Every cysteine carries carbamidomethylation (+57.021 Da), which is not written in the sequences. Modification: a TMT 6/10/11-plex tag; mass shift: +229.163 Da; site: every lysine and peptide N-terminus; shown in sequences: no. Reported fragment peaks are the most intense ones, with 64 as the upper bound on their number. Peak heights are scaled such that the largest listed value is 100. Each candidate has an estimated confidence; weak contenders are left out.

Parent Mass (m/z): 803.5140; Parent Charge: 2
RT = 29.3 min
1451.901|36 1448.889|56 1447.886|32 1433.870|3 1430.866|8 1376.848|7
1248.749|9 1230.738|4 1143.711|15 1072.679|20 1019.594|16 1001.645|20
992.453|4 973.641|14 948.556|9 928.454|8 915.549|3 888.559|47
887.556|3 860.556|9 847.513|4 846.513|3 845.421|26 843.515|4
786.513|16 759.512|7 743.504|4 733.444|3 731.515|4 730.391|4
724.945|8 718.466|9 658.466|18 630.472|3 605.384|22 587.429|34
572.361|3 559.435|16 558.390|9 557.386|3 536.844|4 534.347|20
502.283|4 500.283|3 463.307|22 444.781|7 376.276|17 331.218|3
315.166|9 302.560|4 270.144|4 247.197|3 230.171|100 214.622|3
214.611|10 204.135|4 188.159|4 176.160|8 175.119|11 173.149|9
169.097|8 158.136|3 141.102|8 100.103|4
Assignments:
tag ion 230.17
b4 888.56
b1 587.43
y4 605.38
y2 463.31
y3 534.35
b5 1001.65
b6 1072.68
b2 658.47
y1 376.28
a1 559.44
y8 1019.59
b7 1143.71
a5 973.64
y5 718.47
y7 948.56
a4 860.56
b3 759.51
b4^2 444.78
y6 847.51
a3 731.52
b6^2 536.84
b8 1230.74
b7^2 572.36
a2 630.47
Plausible peptides:
1) KATEIAASK, probability 99%
Elemental formula: C63[13C]12H131N14[15N]3O20 | Intensity explained: 56% | Bond coverage: 8 of 8 | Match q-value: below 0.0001 | Taxon: Mus musculus | Neutral mass: 1605.013 Da | Stretches of unproven order: none

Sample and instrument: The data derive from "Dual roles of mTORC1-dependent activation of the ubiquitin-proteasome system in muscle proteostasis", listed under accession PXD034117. The sample is from Mus musculus. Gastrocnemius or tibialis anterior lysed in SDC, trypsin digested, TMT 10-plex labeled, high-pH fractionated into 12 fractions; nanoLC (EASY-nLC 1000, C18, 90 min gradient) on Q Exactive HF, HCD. Sample details: material: skeletal muscle. The sample was digested using trypsin. Instrument: Q Exactive HF.